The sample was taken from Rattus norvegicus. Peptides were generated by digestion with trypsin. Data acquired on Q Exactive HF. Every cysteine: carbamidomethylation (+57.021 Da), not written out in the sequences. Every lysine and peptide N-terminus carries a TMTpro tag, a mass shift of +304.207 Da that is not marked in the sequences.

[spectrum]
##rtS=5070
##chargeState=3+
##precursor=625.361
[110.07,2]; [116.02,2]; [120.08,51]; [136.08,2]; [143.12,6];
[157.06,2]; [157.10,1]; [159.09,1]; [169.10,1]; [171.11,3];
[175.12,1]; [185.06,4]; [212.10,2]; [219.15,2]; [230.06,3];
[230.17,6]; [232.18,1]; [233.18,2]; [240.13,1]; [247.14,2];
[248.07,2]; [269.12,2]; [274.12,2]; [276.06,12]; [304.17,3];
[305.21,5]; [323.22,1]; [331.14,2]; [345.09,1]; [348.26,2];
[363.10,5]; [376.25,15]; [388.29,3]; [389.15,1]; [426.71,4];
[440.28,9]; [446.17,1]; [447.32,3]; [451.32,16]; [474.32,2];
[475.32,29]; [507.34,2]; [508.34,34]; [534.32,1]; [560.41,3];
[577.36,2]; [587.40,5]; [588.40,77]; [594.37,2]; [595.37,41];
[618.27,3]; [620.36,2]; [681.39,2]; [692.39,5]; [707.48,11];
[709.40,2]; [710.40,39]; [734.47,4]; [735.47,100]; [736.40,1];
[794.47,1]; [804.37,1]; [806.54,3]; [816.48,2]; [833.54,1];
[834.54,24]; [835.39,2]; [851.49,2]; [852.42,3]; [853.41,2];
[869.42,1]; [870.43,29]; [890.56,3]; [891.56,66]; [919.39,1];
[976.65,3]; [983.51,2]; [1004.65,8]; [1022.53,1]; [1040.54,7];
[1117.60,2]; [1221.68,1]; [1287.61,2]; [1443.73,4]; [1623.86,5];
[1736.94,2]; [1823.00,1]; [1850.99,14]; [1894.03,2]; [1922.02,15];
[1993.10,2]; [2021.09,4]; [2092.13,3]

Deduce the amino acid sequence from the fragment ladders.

The 3+ precursor at m/z 625.361 corresponds to a neutral mass of 1873.061 Da.

y ladder, starting at 19.018 for water plus a proton, read from the C-terminus:
y1 451.32: +432.30 = K(+304.21)
y2 508.34: +57.02 = G
y3 595.37: +87.03 = S
y4 710.40: +115.03 = D
y5 870.43: +160.03 = C(+57.02)
y6 983.51: +113.08 = L/I
y7 1040.54: +57.03 = G
MH+ minus the last y ion: 833.53 = residues left unassigned

b ions: N-terminus first, starting mass one proton (1.007):
b1 376.25: +375.24 = A with the terminal +304.21
b2 475.32: +99.07 = V
b3 588.40: +113.08 = L/I
b4 735.47: +147.07 = F
b5 834.54: +99.07 = V
b6 891.56: +57.02 = G
b7 1004.65: +113.09 = L/I

The spectrum is assigned to AVLFVGLCDSGK, calculated mass 1873.063 Da. Caveat: nothing in these steps tells L from I.

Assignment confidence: very strong, 99%
Ions assigned: 451.32 [y(1)] | 508.34 [y(2)] | 595.37 [y(3)] | 710.40 [y(4)] | 870.43 [y(5)] | 983.51 [y(6)] | 1040.54 [y(7)] | 376.25 [b(1)] | 475.32 [b(2)] | 588.40 [b(3)] | 735.47 [b(4)] | 834.54 [b(5)] | 891.56 [b(6)] | 1004.65 [b(7)] | 577.36 [y(3)-18] | 692.39 [y(4)-18] | 852.42 [y(5)-18] | 853.41 [y(5)-17] | 426.71 [y(5)-18(2+)] | 1022.53 [y(7)-18] | 348.26 [a(1)] | 447.32 [a(2)] | 560.41 [a(3)] | 707.48 [a(4)] | 806.54 [a(5)] | 976.65 [a(7)] | 143.12 [GL-28 internal] | 157.10 [VG internal] | 171.11 [GL internal] | 219.15 [FV-28 internal] | 247.14 [FV internal] | 248.07 [CD-28 internal] | 274.12 [LC internal] | 276.06 [CD internal] | 304.17 [FVG internal] | 331.14 [GLC internal] | 345.09 [CDS-18 internal] | 363.10 [CDS internal] | 389.15 [LCD internal] | 446.17 [GLCD internal] | 120.08 [imm. F] | 305.21 [cleaved tag]